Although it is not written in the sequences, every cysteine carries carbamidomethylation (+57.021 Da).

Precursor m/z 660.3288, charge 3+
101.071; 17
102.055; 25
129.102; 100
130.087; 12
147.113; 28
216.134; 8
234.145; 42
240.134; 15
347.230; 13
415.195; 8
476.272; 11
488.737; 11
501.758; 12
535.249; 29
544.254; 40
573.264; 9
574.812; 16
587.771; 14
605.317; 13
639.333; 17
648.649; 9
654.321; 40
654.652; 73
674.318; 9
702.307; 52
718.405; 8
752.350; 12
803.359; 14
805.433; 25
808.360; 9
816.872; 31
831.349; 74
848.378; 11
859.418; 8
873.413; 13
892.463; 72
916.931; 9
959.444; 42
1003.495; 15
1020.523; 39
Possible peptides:
#1 REETGEEKQSSLEEISK, probability 0.99
Formula: C80H135N23O35 | Precursor mass error: +7.8 ppm | Intensity explained: 94% | Bond coverage: 13 of 16 | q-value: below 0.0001 | Observed mass: 1977.965 Da | Order not fixed by the main ion series: R1-E3, T4-G5
Peaks accounted for: 147.113 -> y1; 234.145 -> y2; 347.230 -> y3; 476.272 -> y4; 605.317 -> y5; 718.405 -> y6; 805.433 -> y7; 892.463 -> y8; 1020.523 -> y9; 574.812 -> y10^2; 639.333 -> y11^2; 415.195 -> b3; 573.264 -> b5; 702.307 -> b6; 831.349 -> b7; 959.444 -> b8; 544.254 -> b9^2; 587.771 -> b10^2; 752.350 -> b13^2; 816.872 -> b14^2; 873.413 -> b15^2; 916.931 -> b16^2; 129.102 -> y1-H2O; 130.087 -> y1-NH3; 216.134 -> y2-H2O; 1003.495 -> y9-NH3; 501.758 -> y9-H2O^2; 535.249 -> b9-H2O^2; 808.360 -> b14-NH3^2; 803.359 -> a7; 654.321 -> precursor-H2O^3; 654.652 -> precursor-NH3^3; 101.071 -> imm Q; 102.055 -> imm E

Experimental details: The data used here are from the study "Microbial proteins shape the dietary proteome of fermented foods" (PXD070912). Recorded for this sample: material: tempeh; extract: SDS lysate, S-Trap tryptic peptides. Proteins were subjected to digestion with trypsin. The peptide ions were fragmented by HCD; the mass spectrometer was Orbitrap Exploris 480.